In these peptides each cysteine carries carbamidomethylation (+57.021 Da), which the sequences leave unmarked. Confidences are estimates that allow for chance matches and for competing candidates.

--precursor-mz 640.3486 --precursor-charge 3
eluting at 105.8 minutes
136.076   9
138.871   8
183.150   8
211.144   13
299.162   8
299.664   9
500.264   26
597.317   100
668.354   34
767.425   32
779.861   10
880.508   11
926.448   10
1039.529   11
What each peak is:
| m/z | ion |
|---|---|
| 500.264 | y4 |
| 597.317 | y5 +P |
| 299.162 | y5 2+ |
| 767.425 | y7 +VA |
| 880.508 | y8 +I |
| 668.354 | b7 |
| 926.448 | b9 +EE |
| 1039.529 | b10 +I |
| 183.150 | internal PL-CO |
| 211.144 | internal PL |
Suggested sequence: AGEPLSIEEIIVAPPMPR
Chance of being right: 90%
Mods: none; Molecular formula: C86H143N21O26S; Mass error: +0.3 ppm; Matched intensity: 88%; Protein's organism: Cajanus cajan; Observed mass: 1918.024 Da; Residues whose order the peaks leave open: A1-I7, V12-A13, P15-R18

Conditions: Sample organism: Cajanus cajan. Proteins were subjected to digestion with trypsin. The measurements were made on Q Exactive HF.